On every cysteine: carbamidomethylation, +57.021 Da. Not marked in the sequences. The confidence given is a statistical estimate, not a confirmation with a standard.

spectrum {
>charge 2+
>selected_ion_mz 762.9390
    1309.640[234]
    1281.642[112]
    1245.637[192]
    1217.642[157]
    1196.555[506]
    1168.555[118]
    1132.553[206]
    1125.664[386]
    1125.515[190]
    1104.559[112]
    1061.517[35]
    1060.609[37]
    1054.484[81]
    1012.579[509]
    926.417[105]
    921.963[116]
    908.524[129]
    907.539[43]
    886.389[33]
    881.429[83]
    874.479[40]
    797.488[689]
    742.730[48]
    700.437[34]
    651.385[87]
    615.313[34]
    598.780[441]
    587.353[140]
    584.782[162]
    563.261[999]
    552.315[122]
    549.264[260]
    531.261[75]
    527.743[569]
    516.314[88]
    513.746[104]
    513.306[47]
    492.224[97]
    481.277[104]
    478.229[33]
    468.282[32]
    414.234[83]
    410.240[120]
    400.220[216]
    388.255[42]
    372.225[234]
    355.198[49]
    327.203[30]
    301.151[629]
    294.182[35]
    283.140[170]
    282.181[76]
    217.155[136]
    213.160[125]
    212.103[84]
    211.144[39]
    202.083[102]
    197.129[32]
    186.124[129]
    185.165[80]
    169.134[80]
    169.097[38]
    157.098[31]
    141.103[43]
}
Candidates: {"VSNVLSQPLAQAAVK": "99%"}
Molecular formula: C67H117N19O21 | Calculated mass: 1523.8671 Da | Cleavages seen: 8 of 14 | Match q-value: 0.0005 | Source protein: Dolichyl-diphosphooligosaccharide--protein glycosyltransferase subunit 2 (Rpn2, Q9DBG6) | Taxon: Mus musculus | Residues whose order the peaks leave open: V1-N3, S6-Q7, A12-K15
Explained peaks: 388.26 is y4; 516.31 is y5; 587.35 is y6; 700.44 is y7; 797.49 is y8; 1012.58 is y10; 1125.66 is y11; 301.15 is b3; 400.22 is b4; 513.31 is b5; 908.52 is y9-NH3; 169.10 is b2-H2O; 283.14 is b3-H2O; 372.23 is a4; 282.18 is PLA internal; 327.20 is NVL internal; 410.24 is QPLA internal; 414.23 is SNVL internal; 481.28 is PLAQA internal; 552.32 is PLAQAA internal

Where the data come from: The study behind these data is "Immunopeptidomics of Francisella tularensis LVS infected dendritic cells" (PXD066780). Sample preparation did not include digestion with a protease. Source instrument: Q Exactive.